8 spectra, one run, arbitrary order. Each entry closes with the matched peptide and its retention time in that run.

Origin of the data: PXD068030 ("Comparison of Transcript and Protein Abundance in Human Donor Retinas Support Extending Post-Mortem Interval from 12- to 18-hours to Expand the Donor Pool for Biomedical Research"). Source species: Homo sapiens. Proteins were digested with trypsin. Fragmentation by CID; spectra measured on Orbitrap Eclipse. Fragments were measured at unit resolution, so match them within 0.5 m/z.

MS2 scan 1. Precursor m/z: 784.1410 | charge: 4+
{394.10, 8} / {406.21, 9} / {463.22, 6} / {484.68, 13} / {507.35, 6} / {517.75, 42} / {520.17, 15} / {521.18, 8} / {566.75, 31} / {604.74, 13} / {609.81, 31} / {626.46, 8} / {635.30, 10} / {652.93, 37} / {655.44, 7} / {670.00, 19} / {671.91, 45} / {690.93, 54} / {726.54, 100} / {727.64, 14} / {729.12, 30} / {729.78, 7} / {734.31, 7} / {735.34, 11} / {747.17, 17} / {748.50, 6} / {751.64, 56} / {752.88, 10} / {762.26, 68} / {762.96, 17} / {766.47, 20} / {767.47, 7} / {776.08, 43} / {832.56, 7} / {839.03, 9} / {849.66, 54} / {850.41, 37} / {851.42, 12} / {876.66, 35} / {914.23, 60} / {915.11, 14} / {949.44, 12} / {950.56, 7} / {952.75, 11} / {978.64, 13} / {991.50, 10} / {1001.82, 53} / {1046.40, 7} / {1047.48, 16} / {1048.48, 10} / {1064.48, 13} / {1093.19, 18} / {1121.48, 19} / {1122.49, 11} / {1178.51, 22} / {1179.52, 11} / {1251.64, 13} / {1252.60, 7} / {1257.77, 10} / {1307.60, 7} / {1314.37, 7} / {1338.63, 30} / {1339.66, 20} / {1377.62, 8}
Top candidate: (+304.21)-DK(+304.21)PSGDTAAVFEEGGDVDDLLDM(+15.99)I (prob. 0.98)
Fragment assignments: 394.10 y3 | 507.35 y4 | 604.74 b6++ | 655.44 b7++ | 690.93 b8++ | 726.54 b9++ | 735.34 y6 | 776.08 b10++ | 849.66 b11++ | 914.23 b12++ | 949.44 y8 | 950.56 y8 13C | 978.64 b13++ | 1046.40 y9-H2O | 1064.48 y9 | 1093.19 b16++ | 1121.48 y10 | 1122.49 y10 13C | 1178.51 y11 | 1179.52 y11 13C | 1257.77 b19++ | 1307.60 y12 | 1314.37 b20++
RT (min): 95.6

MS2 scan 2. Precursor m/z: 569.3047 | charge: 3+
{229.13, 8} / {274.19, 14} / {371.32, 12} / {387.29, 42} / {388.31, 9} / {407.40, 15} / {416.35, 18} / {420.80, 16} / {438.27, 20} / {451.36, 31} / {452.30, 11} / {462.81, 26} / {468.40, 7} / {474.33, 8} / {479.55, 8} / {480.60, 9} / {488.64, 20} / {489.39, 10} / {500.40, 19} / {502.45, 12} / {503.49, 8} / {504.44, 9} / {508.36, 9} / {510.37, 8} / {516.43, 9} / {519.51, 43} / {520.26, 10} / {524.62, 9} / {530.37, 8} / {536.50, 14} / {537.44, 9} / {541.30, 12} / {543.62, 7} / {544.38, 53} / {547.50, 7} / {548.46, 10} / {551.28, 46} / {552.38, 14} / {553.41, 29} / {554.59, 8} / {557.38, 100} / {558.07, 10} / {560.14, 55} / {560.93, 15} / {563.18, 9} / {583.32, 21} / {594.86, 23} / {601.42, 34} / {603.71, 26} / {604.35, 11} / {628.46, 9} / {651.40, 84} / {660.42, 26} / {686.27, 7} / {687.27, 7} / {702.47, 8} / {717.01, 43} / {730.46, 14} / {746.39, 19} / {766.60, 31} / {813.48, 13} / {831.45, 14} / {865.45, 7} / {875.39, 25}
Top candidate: (+304.21)-YDYETETLIVR (prob. 0.99)
Fragment assignments: 274.19 y2 | 387.29 y3 | 388.31 y3 13C | 416.35 y7++ | 468.40 b1 | 500.40 y4 | 544.38 b6-H2O++ | 553.41 b6++ or y9-H2O++ | 583.32 b2 | 601.42 y5 | 603.71 b7++ | 651.40 b8-H2O++ | 660.42 b8++ | 717.01 b9++ | 730.46 y6 | 746.39 b3 | 766.60 b10++ | 831.45 y7 | 875.39 b4
RT (min): 62.4

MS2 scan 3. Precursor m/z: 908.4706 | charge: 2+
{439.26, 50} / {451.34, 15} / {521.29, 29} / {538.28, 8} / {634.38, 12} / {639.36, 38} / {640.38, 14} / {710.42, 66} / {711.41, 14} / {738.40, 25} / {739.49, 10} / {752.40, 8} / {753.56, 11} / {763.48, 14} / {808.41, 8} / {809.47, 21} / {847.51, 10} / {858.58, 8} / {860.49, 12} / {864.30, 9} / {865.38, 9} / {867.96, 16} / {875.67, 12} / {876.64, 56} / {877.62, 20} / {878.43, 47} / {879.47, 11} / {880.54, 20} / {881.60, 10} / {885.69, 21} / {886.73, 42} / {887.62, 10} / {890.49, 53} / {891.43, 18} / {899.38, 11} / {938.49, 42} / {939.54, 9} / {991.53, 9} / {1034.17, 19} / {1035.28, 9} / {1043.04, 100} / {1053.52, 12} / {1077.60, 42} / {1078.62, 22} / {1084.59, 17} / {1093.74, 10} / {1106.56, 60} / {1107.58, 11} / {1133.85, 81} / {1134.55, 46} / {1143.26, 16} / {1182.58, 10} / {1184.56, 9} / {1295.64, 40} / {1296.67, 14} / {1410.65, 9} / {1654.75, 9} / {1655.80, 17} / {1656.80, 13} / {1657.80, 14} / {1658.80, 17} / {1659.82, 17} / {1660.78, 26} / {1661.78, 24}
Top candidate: (+304.21)-TDIEDLDLYATSR (prob. 0.99)
Fragment assignments: 521.29 b2 | 634.38 b3 | 639.36 y11-H2O++ | 710.42 y6 | 711.41 y6 13C | 763.48 b4 | 808.41 y7-NH3 | 860.49 b5-H2O | 878.43 b5 | 879.47 b5 13C | 899.38 prec-H2O++ | 938.49 y8 | 939.54 y8 13C | 991.53 b6 | 1053.52 y9 | 1106.56 b7 | 1107.58 b7 13C | 1182.58 y10 | 1295.64 y11 | 1296.67 y11 13C | 1410.65 y12
RT (min): 68.1

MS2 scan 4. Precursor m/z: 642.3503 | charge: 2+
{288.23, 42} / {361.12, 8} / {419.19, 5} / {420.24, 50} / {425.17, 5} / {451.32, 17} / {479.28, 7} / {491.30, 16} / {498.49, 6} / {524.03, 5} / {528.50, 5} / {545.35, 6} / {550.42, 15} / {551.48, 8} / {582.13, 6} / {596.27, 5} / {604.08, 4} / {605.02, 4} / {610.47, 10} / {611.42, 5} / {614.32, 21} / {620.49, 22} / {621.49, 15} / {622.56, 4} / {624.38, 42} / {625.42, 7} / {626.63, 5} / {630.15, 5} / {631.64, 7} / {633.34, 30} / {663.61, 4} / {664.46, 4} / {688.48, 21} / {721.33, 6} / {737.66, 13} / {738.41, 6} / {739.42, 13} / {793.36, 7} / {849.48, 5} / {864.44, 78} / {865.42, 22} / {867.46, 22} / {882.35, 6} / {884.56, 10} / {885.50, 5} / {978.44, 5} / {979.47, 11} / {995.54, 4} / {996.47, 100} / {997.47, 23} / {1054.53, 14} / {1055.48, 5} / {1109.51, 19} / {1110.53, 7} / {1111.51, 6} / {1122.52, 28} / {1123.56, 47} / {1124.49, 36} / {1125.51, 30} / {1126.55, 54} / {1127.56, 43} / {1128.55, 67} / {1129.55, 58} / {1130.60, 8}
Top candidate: (+304.21)-DAFTQELR (prob. 0.99)
Fragment assignments: 288.23 y2 | 420.24 b1 | 491.30 b2 | 545.35 y4 | 610.47 a3 | 633.34 prec-H2O++ | 721.33 b4-H2O | 739.42 b4 | 793.36 y6 | 849.48 b5-H2O | 864.44 y7 | 865.42 y7 13C | 867.46 b5 | 978.44 b6-H2O | 979.47 b6-NH3 | 996.47 b6 | 997.47 b6 13C | 1109.51 b7 | 1110.53 b7 13C
RT (min): 46.9

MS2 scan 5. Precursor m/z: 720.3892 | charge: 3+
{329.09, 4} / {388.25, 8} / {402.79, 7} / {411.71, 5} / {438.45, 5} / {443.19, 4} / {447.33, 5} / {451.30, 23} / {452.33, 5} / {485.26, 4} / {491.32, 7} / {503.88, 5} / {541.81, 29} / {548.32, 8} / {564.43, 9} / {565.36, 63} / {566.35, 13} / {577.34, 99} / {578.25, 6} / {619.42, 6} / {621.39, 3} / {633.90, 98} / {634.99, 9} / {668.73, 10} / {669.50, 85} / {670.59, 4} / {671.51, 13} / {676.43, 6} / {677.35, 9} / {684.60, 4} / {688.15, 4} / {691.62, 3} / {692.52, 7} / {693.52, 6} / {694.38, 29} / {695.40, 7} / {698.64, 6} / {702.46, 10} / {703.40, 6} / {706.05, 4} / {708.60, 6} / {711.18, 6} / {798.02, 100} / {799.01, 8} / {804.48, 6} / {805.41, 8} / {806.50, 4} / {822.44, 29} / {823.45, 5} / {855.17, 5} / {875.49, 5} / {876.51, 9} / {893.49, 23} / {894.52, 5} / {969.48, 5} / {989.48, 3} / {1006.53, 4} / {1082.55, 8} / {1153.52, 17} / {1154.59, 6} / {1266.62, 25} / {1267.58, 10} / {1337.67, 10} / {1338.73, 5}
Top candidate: (+304.21)-DYQEEIAIAQENK(+304.21) (prob. 0.99)
Fragment assignments: 447.33 y5++ | 451.30 y1 | 452.33 y1 13C | 503.88 y6++ | 541.81 b6++ | 548.32 y2-NH3 | 565.36 y2 | 566.35 y2 13C | 577.34 b7++ | 633.90 b8++ | 669.50 b9++ | 676.43 y3-H2O | 677.35 y3-NH3 | 694.38 y3 | 695.40 y3 13C | 798.02 b11++ | 804.48 y4-H2O | 805.41 y4-NH3 | 806.50 y4-NH3 13C | 822.44 y4 | 875.49 y5-H2O | 876.51 y5-NH3 | 893.49 y5 | 894.52 y5 13C | 969.48 b5 | 1006.53 y6 | 1082.55 b6 | 1153.52 b7 | 1154.59 b7 13C | 1266.62 b8 | 1267.58 b8 13C | 1337.67 b9 | 1338.73 b9 13C
RT (min): 60.7

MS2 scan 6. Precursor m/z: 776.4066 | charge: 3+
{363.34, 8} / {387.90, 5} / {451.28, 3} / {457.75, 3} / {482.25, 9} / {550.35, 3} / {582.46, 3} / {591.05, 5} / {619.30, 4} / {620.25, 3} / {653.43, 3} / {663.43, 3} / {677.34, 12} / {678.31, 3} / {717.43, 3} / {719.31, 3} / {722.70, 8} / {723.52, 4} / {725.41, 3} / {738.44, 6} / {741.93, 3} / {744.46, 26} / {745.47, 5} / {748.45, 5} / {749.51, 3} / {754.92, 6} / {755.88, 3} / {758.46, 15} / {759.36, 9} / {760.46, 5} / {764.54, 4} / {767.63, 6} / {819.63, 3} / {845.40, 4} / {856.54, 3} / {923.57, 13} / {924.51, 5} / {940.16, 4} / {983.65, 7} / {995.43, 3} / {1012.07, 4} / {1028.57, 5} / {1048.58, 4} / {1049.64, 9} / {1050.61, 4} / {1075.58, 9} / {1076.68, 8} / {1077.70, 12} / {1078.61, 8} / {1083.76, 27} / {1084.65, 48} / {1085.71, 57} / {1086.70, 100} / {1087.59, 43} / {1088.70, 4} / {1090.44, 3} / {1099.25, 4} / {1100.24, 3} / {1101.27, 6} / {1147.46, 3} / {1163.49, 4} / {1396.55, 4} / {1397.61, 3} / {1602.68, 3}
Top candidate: (+304.21)-GSGGGGPASASGPAASESRPLPR (prob. 0.99)
Fragment assignments: 363.34 y6++ | 482.25 y4 | 591.05 y11++ | 619.30 y12++ | 677.34 b6 | 678.31 b6 13C | 725.41 y6 | 741.93 y15++ | 923.57 b19++ or y8-H2O | 940.16 y21++ | 983.65 y22++ | 1028.57 b21++ | 1083.76 y10 | 1090.44 b11 | 1147.46 b12 | 1602.68 b17
RT (min): 27.8

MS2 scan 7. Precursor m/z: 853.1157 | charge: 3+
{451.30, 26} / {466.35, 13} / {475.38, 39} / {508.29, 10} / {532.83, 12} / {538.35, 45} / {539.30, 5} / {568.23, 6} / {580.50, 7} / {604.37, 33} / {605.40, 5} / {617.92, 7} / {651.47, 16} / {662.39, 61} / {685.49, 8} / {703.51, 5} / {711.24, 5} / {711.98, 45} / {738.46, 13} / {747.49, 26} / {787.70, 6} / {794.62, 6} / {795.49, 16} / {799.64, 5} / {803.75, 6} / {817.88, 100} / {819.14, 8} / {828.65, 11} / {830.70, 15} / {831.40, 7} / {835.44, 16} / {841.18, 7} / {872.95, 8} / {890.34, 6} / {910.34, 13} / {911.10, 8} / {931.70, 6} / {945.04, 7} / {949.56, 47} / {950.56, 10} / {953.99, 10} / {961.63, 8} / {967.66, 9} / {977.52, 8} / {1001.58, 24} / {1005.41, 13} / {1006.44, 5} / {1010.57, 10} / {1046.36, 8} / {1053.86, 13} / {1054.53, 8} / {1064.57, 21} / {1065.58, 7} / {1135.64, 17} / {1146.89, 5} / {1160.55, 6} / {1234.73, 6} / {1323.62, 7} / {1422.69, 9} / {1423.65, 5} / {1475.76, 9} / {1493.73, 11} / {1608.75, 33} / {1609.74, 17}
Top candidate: (+304.21)-GEIPEESNYVADPGGSLSK(+304.21) (prob. 0.99)
Fragment assignments: 451.30 y1 | 475.38 y7++ | 532.83 y8++ | 538.35 y2 | 539.30 y2 13C | 568.23 y9++ | 604.37 b3 | 605.40 b3 13C | 617.92 y10++ | 651.47 y3 | 662.39 b9++ | 711.98 b10++ | 738.46 y4 | 747.49 b11++ or y12-H2O++ | 795.49 y5 | 835.44 y6-NH3 | 872.95 b14-H2O++ | 910.34 b15++ | 945.04 b16-H2O++ | 949.56 y7 | 950.56 y7 13C | 953.99 b16++ | 977.52 y16++ | 1001.58 b17-H2O++ | 1010.57 b17++ | 1053.86 b18++ | 1064.57 y8 | 1065.58 y8 13C | 1135.64 y9 | 1160.55 b8 | 1234.73 y10 | 1323.62 b9 | 1422.69 b10 | 1423.65 b10 13C | 1475.76 b11-H2O | 1493.73 b11 | 1608.75 b12 | 1609.74 b12 13C
RT (min): 60.7

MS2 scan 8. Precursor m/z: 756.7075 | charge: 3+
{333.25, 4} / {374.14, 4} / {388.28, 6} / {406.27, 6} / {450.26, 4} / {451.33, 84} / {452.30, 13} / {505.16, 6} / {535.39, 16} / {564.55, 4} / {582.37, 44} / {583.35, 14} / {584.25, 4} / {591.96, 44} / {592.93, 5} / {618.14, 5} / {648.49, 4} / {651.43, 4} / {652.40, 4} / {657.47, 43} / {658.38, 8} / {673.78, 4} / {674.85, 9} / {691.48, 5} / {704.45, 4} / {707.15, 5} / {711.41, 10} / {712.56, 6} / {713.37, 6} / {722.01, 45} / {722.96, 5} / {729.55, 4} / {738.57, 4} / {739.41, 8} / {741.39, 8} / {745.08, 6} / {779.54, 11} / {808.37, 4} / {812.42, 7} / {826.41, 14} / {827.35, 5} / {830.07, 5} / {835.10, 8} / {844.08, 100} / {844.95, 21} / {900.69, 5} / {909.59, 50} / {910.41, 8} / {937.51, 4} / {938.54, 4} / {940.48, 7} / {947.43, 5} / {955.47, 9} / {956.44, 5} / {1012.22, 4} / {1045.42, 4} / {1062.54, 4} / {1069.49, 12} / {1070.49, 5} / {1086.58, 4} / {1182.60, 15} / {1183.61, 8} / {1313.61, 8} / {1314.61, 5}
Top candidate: (+304.21)-DYSAAQELMEDEMK(+304.21) (prob. 0.99)
Fragment assignments: 451.33 y1 | 452.30 y1 13C | 535.39 b7++ | 582.37 y2 | 591.96 b8++ | 652.40 b3-H2O | 657.47 b9++ | 711.41 y3 | 722.01 b10++ | 741.39 b4 | 779.54 b11++ | 812.42 b5 | 826.41 y4 | 827.35 y4 13C | 844.08 b12++ | 909.59 b13++ | 937.51 y5-H2O | 940.48 b6 | 955.47 y5 | 956.44 y5 13C | 1069.49 b7 | 1070.49 b7 13C | 1086.58 y6 | 1182.60 b8 | 1183.61 b8 13C | 1313.61 b9 | 1314.61 b9 13C
RT (min): 75.1